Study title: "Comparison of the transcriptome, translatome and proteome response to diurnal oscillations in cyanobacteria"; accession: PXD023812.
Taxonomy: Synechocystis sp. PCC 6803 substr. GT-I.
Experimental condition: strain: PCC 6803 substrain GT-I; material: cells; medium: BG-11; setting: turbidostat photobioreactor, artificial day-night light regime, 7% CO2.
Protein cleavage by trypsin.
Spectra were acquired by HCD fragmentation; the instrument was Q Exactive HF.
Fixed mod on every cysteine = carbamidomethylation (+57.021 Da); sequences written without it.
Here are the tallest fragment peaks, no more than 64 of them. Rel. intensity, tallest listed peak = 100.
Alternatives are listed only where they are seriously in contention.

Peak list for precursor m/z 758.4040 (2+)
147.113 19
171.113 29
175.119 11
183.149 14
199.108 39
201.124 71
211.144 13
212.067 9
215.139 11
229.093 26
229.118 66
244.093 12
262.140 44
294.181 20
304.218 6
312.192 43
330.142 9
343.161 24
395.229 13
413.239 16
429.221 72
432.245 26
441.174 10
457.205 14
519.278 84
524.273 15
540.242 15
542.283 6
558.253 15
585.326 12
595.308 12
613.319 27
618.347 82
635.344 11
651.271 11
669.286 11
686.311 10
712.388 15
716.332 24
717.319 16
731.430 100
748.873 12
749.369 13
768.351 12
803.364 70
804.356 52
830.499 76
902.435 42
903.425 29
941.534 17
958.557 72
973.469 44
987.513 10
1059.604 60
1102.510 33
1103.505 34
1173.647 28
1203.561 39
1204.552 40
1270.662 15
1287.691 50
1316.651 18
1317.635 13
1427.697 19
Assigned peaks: 147.11 [y1] | 262.14 [y2] | 432.25 [y4] | 519.28 [y5] | 618.35 [y6] | 731.43 [y7] | 830.50 [y8] | 958.56 [y9] | 1059.60 [y10] | 1173.65 [y11] | 1287.69 [y12] | 229.12 [b2] | 343.16 [b3] | 457.21 [b4] | 558.25 [b5] | 686.31 [b6] | 941.53 [y9-NH3] | 1270.66 [y12-NH3] | 635.34 [y12-H2O++] | 540.24 [b5-H2O] | 669.29 [b6-NH3] | 768.35 [b7-NH3] | 201.12 [a2] | 171.11 [int(GI)] | 229.09 [int(NN)] | 244.09 [int(EN)] | 330.14 [int(NNT)]
Candidates:
* VENNTQVIVSGIDK, secure, 99%
Modifications: none
Intensity explained: 53%
Cleavages seen: 11 of 13
Protein match: Large ribosomal subunit protein uL6 (rplF, P73306)
Species: Synechocystis sp.
Neutral mass: 1514.793 Da